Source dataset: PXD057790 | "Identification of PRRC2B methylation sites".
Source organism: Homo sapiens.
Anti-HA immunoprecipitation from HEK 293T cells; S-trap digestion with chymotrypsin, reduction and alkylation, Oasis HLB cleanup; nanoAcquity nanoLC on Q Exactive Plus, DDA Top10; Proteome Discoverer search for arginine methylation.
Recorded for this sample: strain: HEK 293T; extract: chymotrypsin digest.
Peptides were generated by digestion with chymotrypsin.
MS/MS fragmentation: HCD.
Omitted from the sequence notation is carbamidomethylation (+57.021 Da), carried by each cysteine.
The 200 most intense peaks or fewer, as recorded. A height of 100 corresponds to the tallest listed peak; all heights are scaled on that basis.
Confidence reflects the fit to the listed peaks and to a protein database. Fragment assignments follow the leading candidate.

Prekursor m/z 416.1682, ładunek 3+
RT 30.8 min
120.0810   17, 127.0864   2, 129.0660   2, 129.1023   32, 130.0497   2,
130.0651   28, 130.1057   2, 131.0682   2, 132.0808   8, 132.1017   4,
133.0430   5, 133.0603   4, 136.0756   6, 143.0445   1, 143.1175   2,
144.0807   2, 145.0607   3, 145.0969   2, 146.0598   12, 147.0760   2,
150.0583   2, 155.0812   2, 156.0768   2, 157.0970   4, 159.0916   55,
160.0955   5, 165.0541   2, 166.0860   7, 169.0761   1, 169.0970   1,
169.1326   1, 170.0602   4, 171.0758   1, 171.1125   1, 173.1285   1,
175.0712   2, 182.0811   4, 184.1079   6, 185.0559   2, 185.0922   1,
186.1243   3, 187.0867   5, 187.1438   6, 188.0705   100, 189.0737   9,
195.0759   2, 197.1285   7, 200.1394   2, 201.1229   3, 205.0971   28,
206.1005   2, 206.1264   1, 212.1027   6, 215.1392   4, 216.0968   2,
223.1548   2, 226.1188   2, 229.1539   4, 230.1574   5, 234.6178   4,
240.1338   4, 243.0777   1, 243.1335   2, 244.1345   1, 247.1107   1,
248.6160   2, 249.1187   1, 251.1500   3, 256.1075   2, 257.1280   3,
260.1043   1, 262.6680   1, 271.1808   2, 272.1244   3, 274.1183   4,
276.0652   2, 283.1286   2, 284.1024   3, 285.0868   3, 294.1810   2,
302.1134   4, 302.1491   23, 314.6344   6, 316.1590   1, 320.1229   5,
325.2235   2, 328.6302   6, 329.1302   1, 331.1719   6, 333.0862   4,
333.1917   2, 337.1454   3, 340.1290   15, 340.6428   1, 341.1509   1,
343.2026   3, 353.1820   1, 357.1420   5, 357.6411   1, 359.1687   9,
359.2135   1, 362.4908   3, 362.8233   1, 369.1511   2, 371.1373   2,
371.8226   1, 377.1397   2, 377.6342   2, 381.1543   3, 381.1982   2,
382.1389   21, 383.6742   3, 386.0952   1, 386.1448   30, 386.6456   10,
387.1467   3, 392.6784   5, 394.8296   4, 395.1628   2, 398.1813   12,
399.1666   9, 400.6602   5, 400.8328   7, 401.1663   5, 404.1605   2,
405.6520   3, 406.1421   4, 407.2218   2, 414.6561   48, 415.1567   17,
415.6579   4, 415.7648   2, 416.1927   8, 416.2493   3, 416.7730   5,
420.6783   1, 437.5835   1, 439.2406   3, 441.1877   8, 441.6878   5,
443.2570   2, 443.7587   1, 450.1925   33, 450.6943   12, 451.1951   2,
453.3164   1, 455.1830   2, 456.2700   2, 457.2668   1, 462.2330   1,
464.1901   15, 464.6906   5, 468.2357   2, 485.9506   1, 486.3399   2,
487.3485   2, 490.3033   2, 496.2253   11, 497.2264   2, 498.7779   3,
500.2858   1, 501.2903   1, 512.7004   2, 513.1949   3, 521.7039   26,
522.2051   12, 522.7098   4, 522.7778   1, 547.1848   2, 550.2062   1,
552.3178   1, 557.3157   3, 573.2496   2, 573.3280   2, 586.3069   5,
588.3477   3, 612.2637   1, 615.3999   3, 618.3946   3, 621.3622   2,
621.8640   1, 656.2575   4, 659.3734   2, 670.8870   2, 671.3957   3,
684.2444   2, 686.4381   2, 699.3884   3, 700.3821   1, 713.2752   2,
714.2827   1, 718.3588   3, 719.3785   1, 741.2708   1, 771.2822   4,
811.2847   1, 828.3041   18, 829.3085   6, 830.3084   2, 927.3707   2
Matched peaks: {"205.10": "y1", "320.12": "y2", "359.17": "b3", "496.23": "b4", "248.62": "b4++", "656.26": "b5", "328.63": "b5++", "771.28": "b6", "386.14": "b6++", "828.30": "b7", "927.37": "b8", "464.19": "b8++", "521.70": "b9++", "187.09": "y1-H2O", "302.11": "y2-H2O", "185.06": "b2-H2O", "377.14": "b6-H2O++", "377.63": "b6-NH3++", "811.28": "b7-NH3", "405.65": "b7-H2O++", "406.14": "b7-NH3++", "455.18": "b8-H2O++", "512.70": "b9-H2O++", "513.19": "b9-NH3++", "175.07": "a2", "331.17": "a3", "272.12": "internal-N[Deamidated]GV", "333.09": "internal-CN[Deamidated]G", "381.20": "internal-SRH", "133.04": "imm C(cam)", "159.09": "imm W", "160.10": "imm W iso1", "206.10": "y1 iso1", "329.13": "b5++ iso1", "386.65": "b6++ iso1", "387.15": "b6++ iso2", "464.69": "b8++ iso1", "497.23": "b4 iso1", "522.21": "b9++ iso1", "522.71": "b9++ iso2", "829.31": "b7 iso1", "830.31": "b7 iso2"}
Interpretation: DSRHCN[Deamidated]GVDW
Est. probability: 0.99
Modifications: deamidation on N6 | Theoretical neutral mass: 1245.4833 Da | Mass error: -0.4 ppm | Explained intensity: 29% | Bonds covered: 7 of 9 | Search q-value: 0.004 | From protein: Eukaryotic translation initiation factor 3 subunit D (EIF3D, O15371) | Protein's organism: Homo sapiens | Measured neutral mass: 1245.483 Da